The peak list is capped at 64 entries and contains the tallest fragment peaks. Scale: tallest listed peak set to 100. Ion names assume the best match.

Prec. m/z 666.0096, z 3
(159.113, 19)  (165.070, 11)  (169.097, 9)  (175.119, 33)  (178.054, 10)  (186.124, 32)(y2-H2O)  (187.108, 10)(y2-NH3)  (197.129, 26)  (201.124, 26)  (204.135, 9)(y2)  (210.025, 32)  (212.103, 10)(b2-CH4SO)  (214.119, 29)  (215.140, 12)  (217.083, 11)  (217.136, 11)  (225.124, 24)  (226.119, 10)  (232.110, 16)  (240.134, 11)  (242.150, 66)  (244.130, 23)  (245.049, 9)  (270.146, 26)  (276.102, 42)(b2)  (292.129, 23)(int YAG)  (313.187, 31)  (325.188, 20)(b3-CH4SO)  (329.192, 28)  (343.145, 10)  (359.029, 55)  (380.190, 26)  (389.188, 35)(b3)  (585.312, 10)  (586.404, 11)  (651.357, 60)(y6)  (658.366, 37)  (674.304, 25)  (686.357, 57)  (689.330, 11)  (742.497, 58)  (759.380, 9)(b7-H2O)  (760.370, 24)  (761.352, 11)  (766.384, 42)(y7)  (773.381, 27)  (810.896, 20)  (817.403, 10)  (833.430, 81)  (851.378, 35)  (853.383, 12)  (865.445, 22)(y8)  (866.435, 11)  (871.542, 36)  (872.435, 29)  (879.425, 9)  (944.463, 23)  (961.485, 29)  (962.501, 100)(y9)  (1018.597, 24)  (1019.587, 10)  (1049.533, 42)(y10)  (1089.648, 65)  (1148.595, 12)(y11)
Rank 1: M(+15.99)QLSSLTAVSPVDGRYAGK [high]
PTMs: oxidation on M1
Calculated mass: 1995.0095 Da
Precursor error: -1.3 ppm
Share of listed intensity explained: 28%
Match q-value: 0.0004
Probable second peptide in the scan: FGYQFTQQGPR (2+, m/z 664.82): y1 175.12, y3 329.19, y5 585.31, y6 686.36, y7 833.43, y8 961.49

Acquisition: Protease for the digest: trypsin. Mass spectrometer Q Exactive HF, fragmentation HCD.